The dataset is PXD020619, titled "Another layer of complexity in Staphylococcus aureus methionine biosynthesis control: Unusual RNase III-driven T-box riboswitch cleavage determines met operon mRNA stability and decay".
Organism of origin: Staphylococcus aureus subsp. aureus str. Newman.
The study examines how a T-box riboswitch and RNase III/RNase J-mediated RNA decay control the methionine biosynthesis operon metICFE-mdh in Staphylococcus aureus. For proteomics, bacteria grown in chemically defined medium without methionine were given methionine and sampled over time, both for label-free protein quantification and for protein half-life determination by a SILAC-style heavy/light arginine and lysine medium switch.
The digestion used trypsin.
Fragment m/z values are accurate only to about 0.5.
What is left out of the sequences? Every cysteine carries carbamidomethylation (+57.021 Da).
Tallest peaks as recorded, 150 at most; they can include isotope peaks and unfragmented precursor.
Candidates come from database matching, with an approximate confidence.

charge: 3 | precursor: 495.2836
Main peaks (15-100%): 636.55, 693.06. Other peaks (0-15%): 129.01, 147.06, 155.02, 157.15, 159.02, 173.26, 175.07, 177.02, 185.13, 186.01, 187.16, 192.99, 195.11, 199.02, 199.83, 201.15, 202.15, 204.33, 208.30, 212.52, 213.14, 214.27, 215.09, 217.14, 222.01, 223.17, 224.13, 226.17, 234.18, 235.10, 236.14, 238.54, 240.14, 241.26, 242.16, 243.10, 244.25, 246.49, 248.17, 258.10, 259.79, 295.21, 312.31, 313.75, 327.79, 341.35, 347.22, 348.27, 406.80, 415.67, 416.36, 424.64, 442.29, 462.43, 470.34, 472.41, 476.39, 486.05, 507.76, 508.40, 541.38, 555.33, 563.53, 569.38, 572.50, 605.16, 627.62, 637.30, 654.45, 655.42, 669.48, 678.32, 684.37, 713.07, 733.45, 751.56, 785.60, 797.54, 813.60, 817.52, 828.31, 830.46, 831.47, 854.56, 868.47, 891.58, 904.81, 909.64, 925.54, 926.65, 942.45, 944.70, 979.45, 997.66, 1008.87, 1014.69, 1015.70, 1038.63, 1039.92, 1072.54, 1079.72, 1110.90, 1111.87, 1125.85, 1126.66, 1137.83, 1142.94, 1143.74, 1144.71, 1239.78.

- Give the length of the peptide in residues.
  13 residues in total.

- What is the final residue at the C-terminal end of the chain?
  The residue is lysine (K).

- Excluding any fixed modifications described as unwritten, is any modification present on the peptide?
  None.

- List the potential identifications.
  VIKEALPKEEAEK [99%]

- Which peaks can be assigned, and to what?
  185.13 a2; 213.14 b2; 415.67 y7++; 424.64 y11+++; 442.29 a4; 462.43 y12+++; 470.34 b4; 507.76 y9++; 563.53 y10-H2O++; 572.50 y10++; 627.62 y11-H2O++; 636.55 y11++; 654.45 b6; 655.42 b6 M+1; 669.48 b12++; 693.06 y12++; 830.46 y7; 831.47 y7 M+1

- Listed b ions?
  b2, b4, b6 and b12.

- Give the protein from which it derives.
  Large ribosomal subunit protein bL12 (rplL, A6QEJ2), residues 95 to 107.

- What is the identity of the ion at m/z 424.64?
  m/z 424.64 is due to y11+++, that is, the last 11 residues (KEALPKEEAEK), charge 3+.

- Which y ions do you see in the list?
  y7, y9, y10, y11 and y12.